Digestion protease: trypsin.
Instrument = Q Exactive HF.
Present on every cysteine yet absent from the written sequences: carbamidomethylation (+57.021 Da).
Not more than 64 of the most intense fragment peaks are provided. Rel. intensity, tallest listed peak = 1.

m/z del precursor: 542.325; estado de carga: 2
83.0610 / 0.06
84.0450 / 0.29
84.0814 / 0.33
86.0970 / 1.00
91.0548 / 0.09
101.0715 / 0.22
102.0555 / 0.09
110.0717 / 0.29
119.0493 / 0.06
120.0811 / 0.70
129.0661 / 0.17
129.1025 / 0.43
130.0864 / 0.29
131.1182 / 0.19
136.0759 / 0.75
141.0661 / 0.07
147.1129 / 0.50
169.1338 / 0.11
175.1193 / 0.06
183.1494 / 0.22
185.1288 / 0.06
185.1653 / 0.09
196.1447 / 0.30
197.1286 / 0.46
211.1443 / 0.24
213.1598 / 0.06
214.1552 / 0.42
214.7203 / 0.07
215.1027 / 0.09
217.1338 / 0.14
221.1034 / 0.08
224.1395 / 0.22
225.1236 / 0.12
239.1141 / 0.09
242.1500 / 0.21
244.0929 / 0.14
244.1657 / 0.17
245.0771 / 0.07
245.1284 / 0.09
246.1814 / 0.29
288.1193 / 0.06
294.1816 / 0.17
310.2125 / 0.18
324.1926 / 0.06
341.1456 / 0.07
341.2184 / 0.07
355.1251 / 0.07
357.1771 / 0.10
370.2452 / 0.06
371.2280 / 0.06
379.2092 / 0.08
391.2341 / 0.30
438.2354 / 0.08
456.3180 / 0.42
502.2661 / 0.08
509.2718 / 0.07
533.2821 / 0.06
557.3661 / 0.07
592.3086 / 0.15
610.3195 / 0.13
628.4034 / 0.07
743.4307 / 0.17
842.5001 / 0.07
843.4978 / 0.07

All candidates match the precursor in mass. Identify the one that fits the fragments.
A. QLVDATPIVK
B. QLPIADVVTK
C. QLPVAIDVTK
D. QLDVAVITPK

(A)
Matched b and y ions by option: 9 for A, 3 for B, 3 for C and 7 for D.

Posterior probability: 99%
Assignments: 86.0970 (imm. L/I); 147.1129 (y_1); 129.1025 (y_1-H2O); 456.3180 (y_4); 214.1552 (a_2); 84.0814 (imm. K-NH3); 84.0450 (imm. Q-NH3); 246.1814 (y_2); 130.0864 (y_1-NH3); 101.0715 (a_1); 224.1395 (b_2-H2O); 242.1500 (b_2); 310.2125 (internal PIV); 743.4307 (y_7); 610.3195 (b_6-H2O); 225.1236 (b_2-NH3); 438.2354 (b_4-H2O); 341.2184 (b_3); 842.5001 (y_8); 509.2718 (b_5-H2O); 557.3661 (y_5); 628.4034 (y_6); 324.1926 (b_3-NH3); 288.1193 (internal DAT)